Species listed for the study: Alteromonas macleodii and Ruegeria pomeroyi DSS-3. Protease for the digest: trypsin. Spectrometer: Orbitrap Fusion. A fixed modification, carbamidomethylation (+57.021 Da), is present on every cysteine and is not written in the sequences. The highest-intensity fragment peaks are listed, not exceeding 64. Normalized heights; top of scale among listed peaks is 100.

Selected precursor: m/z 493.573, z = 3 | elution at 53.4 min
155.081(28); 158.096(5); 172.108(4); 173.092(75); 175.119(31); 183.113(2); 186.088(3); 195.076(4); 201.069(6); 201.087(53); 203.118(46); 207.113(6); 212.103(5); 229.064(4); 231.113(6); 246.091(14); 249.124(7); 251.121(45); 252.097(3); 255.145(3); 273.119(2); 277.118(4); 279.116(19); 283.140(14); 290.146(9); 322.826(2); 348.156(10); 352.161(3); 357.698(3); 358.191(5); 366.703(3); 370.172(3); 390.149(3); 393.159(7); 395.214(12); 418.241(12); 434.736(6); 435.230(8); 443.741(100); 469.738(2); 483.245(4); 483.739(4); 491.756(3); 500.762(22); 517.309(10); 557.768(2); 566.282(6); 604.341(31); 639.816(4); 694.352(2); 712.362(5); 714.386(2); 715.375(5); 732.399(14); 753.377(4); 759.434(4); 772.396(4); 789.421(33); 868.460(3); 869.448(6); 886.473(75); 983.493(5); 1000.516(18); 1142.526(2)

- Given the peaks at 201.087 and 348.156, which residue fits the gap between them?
  The spacing of 147.069 matches phenylalanine (F), whose residue mass is 147.068.

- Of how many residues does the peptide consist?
  Number of residues: 13.

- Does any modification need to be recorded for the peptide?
  Nope.

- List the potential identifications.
  AEFMNPGQSVKDR
Confidence: almost certain, 99%
Other contenders: none

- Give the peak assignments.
  443.741 y8++; 886.473 y8; 173.092 a2; 201.087 b2; 251.121 int(FM-CO); 789.421 y7; 604.341 y5; 175.119 y1; 155.081 int(PG); 500.762 y9++; 279.116 int(FM); 1000.516 y9; 732.399 y6; 283.140 int(PGQ); 246.091 int(MN); 395.214 y7++; 418.241 y3; 348.156 b3; 517.309 y4; 290.146 y2; 435.230 y8-NH3++; 249.124 int(EF-CO); 393.159 int(FMN); 869.448 y8-NH3; 566.282 y10++; 434.736 y8-H2O++; 715.375 y6-NH3; 358.191 y6-NH3++; 983.493 y9-NH3; 212.103 int(NP); 639.816 y11++; 772.396 y7-NH3; 277.118 int(EF); 491.756 y9-H2O++; 366.703 y6++; 357.698 y6-H2O++; 186.088 int(GQ); 370.172 int(PGQS); 868.460 y8-H2O; 557.768 y10-NH3++; 714.386 y6-H2O; 273.119 y2-NH3

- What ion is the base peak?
  The signal at m/z 443.741 corresponds to y8++, namely the last 8 residues (PGQSVKDR), charge 2+.

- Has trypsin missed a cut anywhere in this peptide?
  It contains 1, located after K11.

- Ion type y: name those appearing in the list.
  y1, y2, y3, y4, y5, y6, y7, y8, y9, y10 and y11.

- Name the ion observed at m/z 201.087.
  The ion b2 accounts for m/z 201.087: the first 2 residues (AE), charge 1+.